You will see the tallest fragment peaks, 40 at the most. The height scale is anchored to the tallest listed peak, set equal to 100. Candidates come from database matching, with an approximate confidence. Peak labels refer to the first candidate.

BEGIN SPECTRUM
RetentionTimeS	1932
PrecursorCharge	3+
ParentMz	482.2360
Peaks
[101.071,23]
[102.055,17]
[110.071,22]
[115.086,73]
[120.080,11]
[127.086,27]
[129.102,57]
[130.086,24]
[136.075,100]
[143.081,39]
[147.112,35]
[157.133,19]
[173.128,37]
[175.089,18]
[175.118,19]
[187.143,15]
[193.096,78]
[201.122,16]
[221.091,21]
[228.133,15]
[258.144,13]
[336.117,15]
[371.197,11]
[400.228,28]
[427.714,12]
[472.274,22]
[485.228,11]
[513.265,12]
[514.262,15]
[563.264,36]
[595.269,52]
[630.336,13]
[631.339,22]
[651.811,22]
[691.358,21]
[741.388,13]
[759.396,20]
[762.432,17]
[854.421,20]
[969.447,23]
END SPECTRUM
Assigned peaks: {"102.055": "immonium E", "115.086": "a2", "129.102": "y1-H2O", "130.086": "y1-NH3", "136.075": "immonium Y", "143.081": "b2", "147.112": "y1", "193.096": "int. GY-CO", "221.091": "int. GY", "258.144": "y2-H2O", "336.117": "int. GYD", "427.714": "y7^2", "485.228": "y8^2", "563.264": "y5", "595.269": "y10^2", "651.811": "y11^2", "691.358": "y6", "854.421": "y7", "969.447": "y8"}
Suggested sequence: AALGYDYKGETEK (confidence 99%)
Elemental formula: C64H97N15O23; Theoretical neutral mass: 1443.6882 Da; Matched intensity: 63%; Backbone bonds with an ion: 7 of 12; Protein: Hematopoietic cell-specific Lyn substrate 1 (hcls1, A0A671W328); Order taken from the database: G4-Y5, G9-E12

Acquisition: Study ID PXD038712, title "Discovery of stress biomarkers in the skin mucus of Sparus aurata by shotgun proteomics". The sample was obtained from Sparus aurata. Sample conditions: material: skin mucus; treatment: hypoxia. Protein digestion was performed with trypsin. The mass spectrometer used for acquisition was Q Exactive.